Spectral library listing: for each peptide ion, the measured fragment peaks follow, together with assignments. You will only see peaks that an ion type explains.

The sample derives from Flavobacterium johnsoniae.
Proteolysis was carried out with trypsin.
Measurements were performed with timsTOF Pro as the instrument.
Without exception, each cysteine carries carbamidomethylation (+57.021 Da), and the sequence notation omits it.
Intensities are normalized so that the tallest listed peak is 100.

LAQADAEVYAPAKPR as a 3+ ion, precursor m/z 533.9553
272.169 = 3 "y2+"
298.102 = 5 "int(DAE-H2O)"
313.186 = 5 "b3+"
316.113 = 10 "int(DAE)"
386.165 = 2 "int(AQAD)"
387.151 = 7 "int(ADAE)"
400.264 = 5 "y3+"
415.180 = 4 "int(DAEV)"
471.302 = 8 "y4+"
481.240 = 2 "b5-H2O+"
499.251 = 3 "b5+"
515.791 = 4 "y9++"
551.304 = 3 "y10++"
551.330 = 5 "y5-NH3+"
568.357 = 100 "y5+"
608.821 = 3 "y11++"
609.318 = 4 "y11++ isotope"
639.394 = 47 "y6+"
682.307 = 3 "b7-NH3+"
699.336 = 7 "b7+"
699.358 = 3 "y13-H2O++"
699.867 = 5 "y13-NH3++"
781.385 = 3 "b8-NH3+"
798.401 = 8 "b8+"
802.456 = 55 "y7+"
901.525 = 24 "y8+"
1012.561 = 5 "y9-H2O+"
1030.571 = 12 "y9+"
1101.609 = 3 "y10+"
1287.670 = 22 "y12+"
1415.733 = 11 "y13+"
1486.768 = 21 "y14+"
Estimated probability: 99%